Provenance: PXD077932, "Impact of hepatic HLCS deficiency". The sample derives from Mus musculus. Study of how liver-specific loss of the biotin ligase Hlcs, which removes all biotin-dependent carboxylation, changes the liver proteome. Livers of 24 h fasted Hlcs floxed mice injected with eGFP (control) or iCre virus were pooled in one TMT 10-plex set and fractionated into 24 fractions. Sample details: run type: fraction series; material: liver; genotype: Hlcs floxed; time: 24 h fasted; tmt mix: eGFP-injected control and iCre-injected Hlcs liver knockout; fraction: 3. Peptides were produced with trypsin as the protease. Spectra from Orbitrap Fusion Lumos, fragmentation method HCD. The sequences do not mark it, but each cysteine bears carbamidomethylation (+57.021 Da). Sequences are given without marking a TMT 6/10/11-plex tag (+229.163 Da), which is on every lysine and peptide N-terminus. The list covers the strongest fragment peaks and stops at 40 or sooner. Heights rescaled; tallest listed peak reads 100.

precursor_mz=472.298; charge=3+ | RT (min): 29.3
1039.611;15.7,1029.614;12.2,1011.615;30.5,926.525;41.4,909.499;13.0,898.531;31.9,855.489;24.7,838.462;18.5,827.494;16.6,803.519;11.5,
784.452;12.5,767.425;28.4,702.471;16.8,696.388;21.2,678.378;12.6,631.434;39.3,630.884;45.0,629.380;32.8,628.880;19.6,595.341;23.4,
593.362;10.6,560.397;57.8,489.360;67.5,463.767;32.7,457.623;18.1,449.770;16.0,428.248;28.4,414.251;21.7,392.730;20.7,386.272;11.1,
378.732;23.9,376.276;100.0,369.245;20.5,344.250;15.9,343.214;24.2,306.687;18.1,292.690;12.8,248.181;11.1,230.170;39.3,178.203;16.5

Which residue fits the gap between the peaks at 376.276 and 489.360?
The gap amounts to 113.084; the matching residue is leucine or isoleucine (L/I) at residue mass 113.084.

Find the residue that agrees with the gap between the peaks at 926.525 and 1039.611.
With a residue mass of 113.084, leucine or isoleucine (L/I) matches the gap of 113.086.

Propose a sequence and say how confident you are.
RPETAAALK, firm

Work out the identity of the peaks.
376.276 = y1, 489.360 = y2, 560.397 = y3, 631.434 = y4, 702.471 = y5, 803.519 = y6, 1029.614 = y8, 386.272 = b1, 306.687 = b3^2+, 784.452 = b5, 392.730 = b5^2+, 855.489 = b6, 428.248 = b6^2+, 926.525 = b7, 463.767 = b7^2+, 1039.611 = b8, 595.341 = b3-NH3, 696.388 = b4-NH3, 767.425 = b5-NH3, 838.462 = b6-NH3, 909.499 = b7-NH3, 827.494 = a6, 898.531 = a7, 1011.615 = a8, 230.170 = whole tag

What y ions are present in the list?
y1, y2, y3, y4, y5, y6 and y8.

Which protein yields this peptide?
Small ribosomal subunit protein bS6m (Mrps6, P58064), residues 15 to 23 (not unique: other genes encoding it, 1).

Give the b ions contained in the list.
b1, b3, b5, b6, b7 and b8.